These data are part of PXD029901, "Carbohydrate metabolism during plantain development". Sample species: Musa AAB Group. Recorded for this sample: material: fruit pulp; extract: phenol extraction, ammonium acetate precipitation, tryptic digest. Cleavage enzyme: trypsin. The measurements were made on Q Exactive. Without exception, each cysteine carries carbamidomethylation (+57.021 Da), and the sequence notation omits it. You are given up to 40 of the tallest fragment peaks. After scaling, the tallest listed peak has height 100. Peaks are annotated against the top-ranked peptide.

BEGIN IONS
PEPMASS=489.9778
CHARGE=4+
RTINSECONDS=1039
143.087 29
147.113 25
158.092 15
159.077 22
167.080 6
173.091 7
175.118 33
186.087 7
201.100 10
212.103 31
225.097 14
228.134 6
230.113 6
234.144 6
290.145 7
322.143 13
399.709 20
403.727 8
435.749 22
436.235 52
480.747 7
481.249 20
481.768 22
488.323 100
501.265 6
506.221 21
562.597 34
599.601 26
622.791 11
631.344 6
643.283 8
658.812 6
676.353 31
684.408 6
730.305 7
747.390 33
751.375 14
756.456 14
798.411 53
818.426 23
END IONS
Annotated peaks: 175.118 y1 +R; 290.145 y2 +D; 506.221 y4 +SE; 643.283 y5 +H; 322.143 y5²⁺; 730.305 y6 +S; 658.812 y11²⁺; 562.597 y15³⁺; 158.092 y1-NH3; 751.375 b8-H2O
Proposed sequence: AAEPNASKTEEVSHSEDR
ID confidence: high
Precursor mass error: +0.0 ppm
Matched intensity: 20%
Backbone bonds with an ion: 7 of 17
Protein match: Acetyltransferase component of pyruvate dehydrogenase complex (GSMUA_312090.1, A0A804KU88)
Neutral mass: 1955.882 Da